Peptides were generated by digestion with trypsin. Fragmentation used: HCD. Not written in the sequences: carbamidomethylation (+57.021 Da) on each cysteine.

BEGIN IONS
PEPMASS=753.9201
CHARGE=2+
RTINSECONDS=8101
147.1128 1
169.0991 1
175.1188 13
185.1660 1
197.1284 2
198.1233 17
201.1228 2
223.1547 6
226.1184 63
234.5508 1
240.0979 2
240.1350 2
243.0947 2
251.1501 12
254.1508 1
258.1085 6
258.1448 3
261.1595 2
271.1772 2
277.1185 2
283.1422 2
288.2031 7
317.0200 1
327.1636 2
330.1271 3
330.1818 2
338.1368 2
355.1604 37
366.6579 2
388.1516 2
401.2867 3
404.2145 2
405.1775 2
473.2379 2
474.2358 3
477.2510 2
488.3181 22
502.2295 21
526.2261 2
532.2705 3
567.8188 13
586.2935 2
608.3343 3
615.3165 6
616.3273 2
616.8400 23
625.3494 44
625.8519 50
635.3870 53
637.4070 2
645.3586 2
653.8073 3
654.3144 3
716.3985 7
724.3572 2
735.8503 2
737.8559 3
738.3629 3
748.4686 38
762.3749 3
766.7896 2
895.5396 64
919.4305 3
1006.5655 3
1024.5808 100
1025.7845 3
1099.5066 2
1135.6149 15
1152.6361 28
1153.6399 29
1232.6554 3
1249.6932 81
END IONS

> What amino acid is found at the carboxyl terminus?
Arginine, R.

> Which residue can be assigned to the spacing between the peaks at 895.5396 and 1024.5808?
The residue matching the gap of 129.0412 is glutamate (E), residue mass 129.0426.

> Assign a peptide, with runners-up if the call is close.
1. SGIPQEFIFSIIR [near certain, 99%]

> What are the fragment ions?
y_1 at 175.1188; int PQ-CO at 198.1233; int SI at 201.1228; int PQ at 226.1184; int QE-H2O at 240.0979; b_3-H2O at 240.1350; int QE at 258.1085; b_3 at 258.1448; int FI at 261.1595; y_2-NH3 at 271.1772; int EF at 277.1185; y_2 at 288.2031; int PQE at 355.1604; y_3 at 401.2867; int QEF at 405.1775; y_4 at 488.3181; int PQEF at 502.2295; y_9-H2O++ at 567.8188; int PQEFI at 615.3165; y_10-NH3++ at 616.8400; y_10++ at 625.3494; y_10++ iso1 at 625.8519; y_5 at 635.3870; y_6 at 748.4686; y_7 at 895.5396; y_8-H2O at 1006.5655; y_8 at 1024.5808; y_9-NH3 at 1135.6149; y_9 at 1152.6361; y_9 iso1 at 1153.6399; y_10-NH3 at 1232.6554; y_10 at 1249.6932

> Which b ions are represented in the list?
b3.